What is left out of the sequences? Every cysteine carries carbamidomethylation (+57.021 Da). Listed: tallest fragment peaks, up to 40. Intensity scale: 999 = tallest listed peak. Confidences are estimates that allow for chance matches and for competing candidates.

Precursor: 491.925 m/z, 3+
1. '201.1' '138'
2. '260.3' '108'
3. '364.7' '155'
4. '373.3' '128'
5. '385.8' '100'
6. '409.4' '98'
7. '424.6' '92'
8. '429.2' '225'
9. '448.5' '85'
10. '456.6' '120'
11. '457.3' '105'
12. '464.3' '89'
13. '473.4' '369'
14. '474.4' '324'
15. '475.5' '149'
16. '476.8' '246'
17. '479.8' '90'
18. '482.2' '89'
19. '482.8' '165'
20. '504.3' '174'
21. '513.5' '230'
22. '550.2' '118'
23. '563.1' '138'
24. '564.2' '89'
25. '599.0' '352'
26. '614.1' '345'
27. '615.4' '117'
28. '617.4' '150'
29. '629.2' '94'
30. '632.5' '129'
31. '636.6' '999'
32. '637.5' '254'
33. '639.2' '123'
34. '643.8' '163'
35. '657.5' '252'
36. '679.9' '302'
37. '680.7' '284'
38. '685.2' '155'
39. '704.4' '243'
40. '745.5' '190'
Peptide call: HLSGFDLSIEDLK (very high)
Chemical formula: C66H104N16O22
Cleavages seen: 5 of 12
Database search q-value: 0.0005
Protein match: Transketolase (tkt, P45694)
Measured neutral mass: 1472.753 Da
Cleavage: one end was not made by the enzyme
Ion assignments:
  260.3 y2
  385.8 b7^2
  409.4 y7^2
  429.2 b8^2
  504.3 y4
  599.0 b11-18^2
  617.4 y5
  657.5 b6
  704.4 y6

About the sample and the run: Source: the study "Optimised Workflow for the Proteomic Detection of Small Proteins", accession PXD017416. The origin of the sample is Bacillus subtilis subsp. subtilis str. 168. Experimental condition: strain: 168 trp+; material: cells; extract: trypsin digest; method: LTQ Orbitrap Elite, CID. Proteolysis: trypsin. For these spectra the fragmentation method was CID. Fragment m/z values are accurate only to about 0.5.